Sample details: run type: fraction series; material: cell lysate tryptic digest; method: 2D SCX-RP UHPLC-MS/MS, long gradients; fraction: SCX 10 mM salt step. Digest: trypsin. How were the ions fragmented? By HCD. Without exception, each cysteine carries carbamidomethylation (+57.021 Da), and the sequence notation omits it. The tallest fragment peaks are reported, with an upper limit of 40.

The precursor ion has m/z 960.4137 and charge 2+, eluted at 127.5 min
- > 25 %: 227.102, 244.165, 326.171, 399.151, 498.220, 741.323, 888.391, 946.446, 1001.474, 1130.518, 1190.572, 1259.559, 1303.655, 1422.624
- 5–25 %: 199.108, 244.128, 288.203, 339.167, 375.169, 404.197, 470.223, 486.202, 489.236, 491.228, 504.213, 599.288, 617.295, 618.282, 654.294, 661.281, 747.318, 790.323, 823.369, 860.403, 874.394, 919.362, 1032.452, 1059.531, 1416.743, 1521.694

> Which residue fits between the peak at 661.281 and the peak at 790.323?
Difference 129.042, in line with glutamate (E) (residue mass 129.043).

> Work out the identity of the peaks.
y2 +PK: 244.165
y3 +C: 404.197
y4 +S: 491.228
y5 +Y: 654.294
y6 +S: 741.323
y7 +F: 888.391
y8 +L: 1001.474
y9 +E: 1130.518
y10 +E: 1259.559
y11 +Y: 1422.624
y12 +V: 1521.694
y14++ +PQ(+0.98): 874.394
b4: 399.151
b5 +V: 498.220
b6 +Y: 661.281
b7 +E: 790.323
b8 +E: 919.362
b9 +L: 1032.452
a5: 470.223
int PQ(+0.98)-CO: 199.108
int PQ(+0.98): 227.102
int PQ(+0.98)V: 326.171
int PQ(+0.98)VY: 489.236
int PQ(+0.98)VYEE: 747.318

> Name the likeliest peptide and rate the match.
GDPQ(+0.98)VYEELFSYSCPK (confidence 90%)

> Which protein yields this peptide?
Eukaryotic translation initiation factor 3 subunit L (EIF3L, Q9Y262), residues 404 to 419.

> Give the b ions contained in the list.
b4, b5, b6, b7, b8 and b9.

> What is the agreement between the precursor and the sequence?
With a calculated m/z of 960.4220, the error comes to -8.7 ppm.